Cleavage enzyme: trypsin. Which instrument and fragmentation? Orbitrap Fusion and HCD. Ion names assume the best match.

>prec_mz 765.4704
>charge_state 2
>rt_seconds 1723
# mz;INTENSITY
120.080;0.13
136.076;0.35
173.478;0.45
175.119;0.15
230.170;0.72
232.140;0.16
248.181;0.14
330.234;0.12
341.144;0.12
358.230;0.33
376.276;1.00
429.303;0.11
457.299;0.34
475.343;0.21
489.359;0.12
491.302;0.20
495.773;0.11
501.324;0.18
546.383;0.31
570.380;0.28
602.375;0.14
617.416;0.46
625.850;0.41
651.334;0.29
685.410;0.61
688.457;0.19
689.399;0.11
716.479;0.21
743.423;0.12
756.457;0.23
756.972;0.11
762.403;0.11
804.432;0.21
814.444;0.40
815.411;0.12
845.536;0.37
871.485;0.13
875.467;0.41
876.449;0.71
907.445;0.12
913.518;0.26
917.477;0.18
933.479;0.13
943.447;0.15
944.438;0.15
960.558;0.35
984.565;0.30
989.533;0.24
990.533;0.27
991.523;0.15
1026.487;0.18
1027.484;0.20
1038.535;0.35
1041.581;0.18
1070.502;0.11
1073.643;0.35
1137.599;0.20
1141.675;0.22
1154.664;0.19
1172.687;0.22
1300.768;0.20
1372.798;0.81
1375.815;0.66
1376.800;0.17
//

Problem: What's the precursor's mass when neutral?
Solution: Result 1528.926 Da; calc: (m/z − 1.00728) × 2.

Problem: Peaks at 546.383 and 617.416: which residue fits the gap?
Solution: The observed gap, 71.033, agrees with the residue mass of alanine (A), 71.037.

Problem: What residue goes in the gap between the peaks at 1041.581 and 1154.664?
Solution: With a residue mass of 113.084, leucine or isoleucine (L/I) matches the gap of 113.083.

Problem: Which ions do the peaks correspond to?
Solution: y(1) +K[+229.1629] = 376.276; y(2) +L = 489.359; y(3) +G = 546.383; y(4) +A = 617.416; y(5) +V = 716.479; y(6) +E = 845.536; y(7) +D = 960.558; y(8) +L = 1073.643; b(2) +[+229.1629]-GA = 358.230; b(3) +V = 457.299; b(4) +L = 570.380; b(5) +D = 685.410; b(6) +E = 814.444; b(7) +V = 913.518; b(8) +A = 984.565; b(9) +G = 1041.581; b(10) +L = 1154.664; a(2) = 330.234; a(3) = 429.303; precursor-H2O++ = 756.457; intact tag = 230.170

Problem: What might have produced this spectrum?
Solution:
1. [+229.1629]-GAVLDEVAGLK[+229.1629] (prob. 99%)

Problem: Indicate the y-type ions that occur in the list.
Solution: y1, y2, y3, y4, y5, y6, y7 and y8.